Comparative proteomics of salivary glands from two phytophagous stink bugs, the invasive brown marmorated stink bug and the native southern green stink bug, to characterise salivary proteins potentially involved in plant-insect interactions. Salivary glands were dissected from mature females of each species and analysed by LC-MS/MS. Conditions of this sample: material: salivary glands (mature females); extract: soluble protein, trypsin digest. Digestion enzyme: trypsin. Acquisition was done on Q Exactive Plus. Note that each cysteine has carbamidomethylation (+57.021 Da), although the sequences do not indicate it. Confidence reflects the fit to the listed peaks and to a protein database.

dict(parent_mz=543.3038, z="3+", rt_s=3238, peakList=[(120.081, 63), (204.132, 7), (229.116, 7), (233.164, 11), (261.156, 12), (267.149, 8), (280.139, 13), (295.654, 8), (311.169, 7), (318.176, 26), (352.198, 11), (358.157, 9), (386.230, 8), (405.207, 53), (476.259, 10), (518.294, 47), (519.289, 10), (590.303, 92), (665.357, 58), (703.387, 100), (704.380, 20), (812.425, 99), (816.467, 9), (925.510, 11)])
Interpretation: AHAPVNILFFLSGGGK (confidence 99%)
Theoretical neutral mass: 1626.8882 Da | Precursor mass error: +0.8 ppm | Share of listed intensity explained: 93% | Cleavages seen: 11 of 15 | Observed mass: 1626.890 Da
Annotation: imm(F) (120.081); y_2 (204.132); y_3 (261.156); b_3 (280.139); b_6++ (295.654); int. PVN (311.169); y_4 (318.176); b_7++ (352.198); y_5 (405.207); b_5 (476.259); y_6 (518.294); b_6 (590.303); y_7 (665.357); b_7 (703.387); b_14-NH3++ (704.380); y_8 (812.425); b_8 (816.467); y_9 (925.510)